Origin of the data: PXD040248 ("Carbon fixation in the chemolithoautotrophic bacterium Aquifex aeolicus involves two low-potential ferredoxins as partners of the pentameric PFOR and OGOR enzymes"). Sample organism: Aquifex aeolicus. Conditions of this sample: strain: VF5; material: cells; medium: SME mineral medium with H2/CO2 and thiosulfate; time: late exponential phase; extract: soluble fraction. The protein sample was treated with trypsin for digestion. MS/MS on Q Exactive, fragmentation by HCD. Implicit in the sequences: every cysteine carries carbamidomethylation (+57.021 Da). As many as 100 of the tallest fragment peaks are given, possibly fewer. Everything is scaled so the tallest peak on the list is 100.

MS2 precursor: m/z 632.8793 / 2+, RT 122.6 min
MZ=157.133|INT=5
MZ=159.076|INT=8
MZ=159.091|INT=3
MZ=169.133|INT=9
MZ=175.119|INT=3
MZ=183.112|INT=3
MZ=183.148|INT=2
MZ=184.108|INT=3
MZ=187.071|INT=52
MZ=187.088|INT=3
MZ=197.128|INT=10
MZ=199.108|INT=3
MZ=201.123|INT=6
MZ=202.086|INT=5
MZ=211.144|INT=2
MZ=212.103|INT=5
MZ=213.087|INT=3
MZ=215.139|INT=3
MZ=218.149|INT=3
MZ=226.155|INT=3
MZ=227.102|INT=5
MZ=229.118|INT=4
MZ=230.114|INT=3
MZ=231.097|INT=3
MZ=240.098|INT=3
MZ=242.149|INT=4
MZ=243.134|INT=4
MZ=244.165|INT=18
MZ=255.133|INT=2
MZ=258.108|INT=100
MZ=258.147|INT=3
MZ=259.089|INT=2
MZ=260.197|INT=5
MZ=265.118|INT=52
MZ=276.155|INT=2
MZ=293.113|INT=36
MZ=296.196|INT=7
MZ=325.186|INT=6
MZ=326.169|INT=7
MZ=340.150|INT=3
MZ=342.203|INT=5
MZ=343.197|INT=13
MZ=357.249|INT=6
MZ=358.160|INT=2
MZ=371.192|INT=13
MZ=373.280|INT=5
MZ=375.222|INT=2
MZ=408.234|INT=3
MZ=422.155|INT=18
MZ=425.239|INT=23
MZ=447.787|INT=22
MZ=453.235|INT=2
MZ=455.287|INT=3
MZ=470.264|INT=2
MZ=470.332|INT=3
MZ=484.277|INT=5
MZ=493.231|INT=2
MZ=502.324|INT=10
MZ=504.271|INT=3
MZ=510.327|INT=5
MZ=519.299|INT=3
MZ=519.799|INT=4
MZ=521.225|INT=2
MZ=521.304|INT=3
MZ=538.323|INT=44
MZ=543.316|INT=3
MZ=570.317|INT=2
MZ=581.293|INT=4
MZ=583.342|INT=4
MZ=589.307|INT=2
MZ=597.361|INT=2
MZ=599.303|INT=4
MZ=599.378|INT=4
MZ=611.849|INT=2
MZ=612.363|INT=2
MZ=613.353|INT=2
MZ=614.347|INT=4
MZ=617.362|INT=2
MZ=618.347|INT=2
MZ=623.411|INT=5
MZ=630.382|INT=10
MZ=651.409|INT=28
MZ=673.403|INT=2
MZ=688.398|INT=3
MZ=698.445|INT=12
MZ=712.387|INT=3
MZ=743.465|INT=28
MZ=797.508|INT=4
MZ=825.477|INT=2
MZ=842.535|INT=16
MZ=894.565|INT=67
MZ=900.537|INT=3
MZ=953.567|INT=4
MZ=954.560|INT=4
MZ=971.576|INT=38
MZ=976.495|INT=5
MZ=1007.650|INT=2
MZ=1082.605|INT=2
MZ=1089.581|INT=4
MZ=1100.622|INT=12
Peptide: GEALPVVEIIPK
ID confidence: almost certain, 99%
Modifications: none | Molecular formula: C59H101N13O17 | Calculated monoisotopic mass: 1263.7438 Da | Error: +0.2 ppm | Share of listed intensity explained: 49% | Bond coverage: 9 of 11 | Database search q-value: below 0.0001 | From protein: D-alanine--D-alanine ligase (ddl, O66806)
Fragment assignments:
- 258.108: b3
- 894.565: y8
- 187.071: b2
- 538.323: internal PVVEI
- 651.409: internal PVVEII
- 425.239: internal PVVE
- 447.787: y8(2+)
- 244.165: y2
- 343.197: a4
- 371.192: b4
- 698.445: y6
- 159.076: a2
- 296.196: internal PVV
- 357.249: y3
- 342.203: internal VEI
- 599.378: y5
- 797.508: y7
- 470.332: y4
- 230.114: a3
- 455.287: internal VEII
- 240.098: b3-H2O
- 226.155: y2-H2O
- 1007.650: y9
Looks chimeric with: YEEVLQELIK/2 at m/z 632.35, with y2 260.197, b2 293.113, y3 373.280, b3 422.155, y4 502.324, b4 521.225, y5 630.382, y6 743.465, y7 842.535, y8 971.576, y9 1100.622